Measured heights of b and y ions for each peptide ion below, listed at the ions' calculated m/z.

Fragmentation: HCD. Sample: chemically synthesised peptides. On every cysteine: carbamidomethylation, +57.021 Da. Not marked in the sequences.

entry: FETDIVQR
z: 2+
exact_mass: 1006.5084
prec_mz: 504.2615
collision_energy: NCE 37
mz_array: [175.119, 277.118, 303.178, 402.246, 493.193, 515.330, 630.357, 731.405, 860.447]
intensity_array: [20, 24, 13, 26, 2, 56, 26, 100, 28]
assignment: ["y1", "b2", "y2", "y3", "b4", "y4", "y5", "y6", "y7"]

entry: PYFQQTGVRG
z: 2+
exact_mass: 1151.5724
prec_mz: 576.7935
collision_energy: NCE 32
mz_array: [232.140, 261.123, 388.230, 408.192, 446.735, 489.278, 536.250, 539.277, 617.337, 664.309, 745.395, 892.464, 1055.527]
intensity_array: [3, 37, 8, 8, 2, 16, 3, 2, 28, 2, 42, 100, 44]
assignment: ["y2", "b2", "y4", "b3", "y8(2+)", "y5", "b4", "b9(2+)", "y6", "b5", "y7", "y8", "y9"]

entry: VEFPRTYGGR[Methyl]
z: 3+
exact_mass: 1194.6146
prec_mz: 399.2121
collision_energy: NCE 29
mz_array: [189.135, 229.118, 303.178, 362.198, 410.725, 466.241, 475.740, 484.259, 548.780, 567.289]
intensity_array: [3, 10, 2, 3, 29, 2, 8, 100, 74, 6]
assignment: ["y1", "b2", "y3", "y6(2+)", "y7(2+)", "y4", "b8(2+)", "y8(2+)", "y9(2+)", "y5"]

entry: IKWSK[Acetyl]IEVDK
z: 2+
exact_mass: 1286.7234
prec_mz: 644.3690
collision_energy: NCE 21
mz_array: [147.113, 242.186, 262.140, 361.208, 428.266, 490.251, 523.779, 587.827, 603.335, 685.403, 773.440, 798.487, 860.472, 927.530, 1026.598, 1046.552, 1141.625]
intensity_array: [7, 36, 6, 5, 7, 7, 6, 31, 4, 4, 4, 4, 18, 5, 6, 100, 8]
assignment: ["y1", "b2", "y2", "y3", "b3", "y4", "y8(2+)", "y9(2+)", "y5", "b5", "y6", "b6", "y7", "b7", "b8", "y8", "b9"]

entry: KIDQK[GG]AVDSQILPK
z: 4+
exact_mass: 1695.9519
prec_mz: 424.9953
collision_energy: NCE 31
mz_array: [147.113, 179.128, 235.670, 242.186, 243.140, 244.166, 357.213, 357.250, 364.208, 399.727, 449.261, 450.263, 470.334, 485.272, 506.775, 550.291, 614.320, 727.410, 798.447, 800.451, 897.515, 899.520, 1012.542]
intensity_array: [20, 2, 1, 5, 2, 100, 7, 31, 5, 6, 4, 3, 21, 6, 6, 9, 3, 5, 11, 5, 8, 2, 3]
assignment: ["y1", "y3(2+)", "y4(2+)", "b2", "b4(2+)", "y2", "b3", "y3", "b5(2+)", "b6(2+)", "b7(2+)", "y8(2+)", "y4", "b4", "b8(2+)", "b9(2+)", "b10(2+)", "b5", "b6", "y7", "b7", "y8", "b8"]

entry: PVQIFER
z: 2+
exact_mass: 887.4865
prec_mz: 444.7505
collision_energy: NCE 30
mz_array: [175.119, 197.128, 304.162, 325.187, 438.271, 451.230, 564.314, 692.373, 791.441]
intensity_array: [10, 24, 2, 12, 1, 16, 32, 100, 43]
assignment: ["y1", "b2", "y2", "b3", "b4", "y3", "y4", "y5", "y6"]